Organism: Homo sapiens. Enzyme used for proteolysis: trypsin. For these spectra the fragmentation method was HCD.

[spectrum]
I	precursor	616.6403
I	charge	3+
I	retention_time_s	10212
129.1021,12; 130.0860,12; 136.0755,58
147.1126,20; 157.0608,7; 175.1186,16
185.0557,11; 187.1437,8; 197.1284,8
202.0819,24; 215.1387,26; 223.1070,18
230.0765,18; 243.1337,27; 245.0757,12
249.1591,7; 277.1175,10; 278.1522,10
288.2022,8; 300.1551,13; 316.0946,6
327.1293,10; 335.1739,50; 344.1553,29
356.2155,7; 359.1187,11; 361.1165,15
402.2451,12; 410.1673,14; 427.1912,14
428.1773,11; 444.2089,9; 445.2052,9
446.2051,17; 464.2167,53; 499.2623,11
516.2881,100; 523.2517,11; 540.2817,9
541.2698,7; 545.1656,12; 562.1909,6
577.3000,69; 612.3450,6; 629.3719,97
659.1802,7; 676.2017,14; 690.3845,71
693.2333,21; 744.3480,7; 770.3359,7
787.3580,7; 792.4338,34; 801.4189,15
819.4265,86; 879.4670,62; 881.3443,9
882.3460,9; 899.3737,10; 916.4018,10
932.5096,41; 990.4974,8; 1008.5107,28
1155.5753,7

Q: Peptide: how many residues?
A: 16 residues.

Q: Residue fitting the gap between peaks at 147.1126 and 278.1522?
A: Difference 131.0396, in line with methionine (M) (residue mass 131.0405).

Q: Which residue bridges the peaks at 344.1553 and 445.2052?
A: That is a gap of 101.0499, so it matches threonine (T) (residue mass 101.0477).

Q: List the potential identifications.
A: [+43.0058]-DGKTLNDELEIIEGMK, probability 99%

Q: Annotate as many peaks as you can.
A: 147.1126 = y1, 278.1522 = y2, 335.1739 = y3, 464.2167 = y4, 577.3000 = y5, 690.3845 = y6, 819.4265 = y7, 932.5096 = y8, 344.1553 = b3, 445.2052 = b4, 223.1070 = b4^2, 787.3580 = b7, 916.4018 = b8, 129.1021 = y1-18, 130.0860 = y1-17, 446.2051 = y4-18, 801.4189 = y7-18, 327.1293 = b3-17, 427.1912 = b4-18, 428.1773 = b4-17, 540.2817 = b5-18, 770.3359 = b7-17, 899.3737 = b8-17, 187.1437 = internal TL-28, 197.1284 = internal TL-18, 202.0819 = internal ND-28, 215.1387 = internal TL, 230.0765 = internal ND, 243.1337 = internal EL, 245.0757 = internal DE, 300.1551 = internal IEG, 356.2155 = internal LEI, 359.1187 = internal NDE, 444.2089 = internal TLND

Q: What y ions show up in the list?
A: y1, y2, y3, y4, y5, y6, y7 and y8.

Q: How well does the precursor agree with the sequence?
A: The mass error is +0.4 ppm, as the calculated m/z is 616.6400.

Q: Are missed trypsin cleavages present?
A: Missed cleavages: 1; C-terminal to K3.

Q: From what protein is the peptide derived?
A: 60 kDa heat shock protein, mitochondrial (HSPD1, P10809), residues 203 to 218.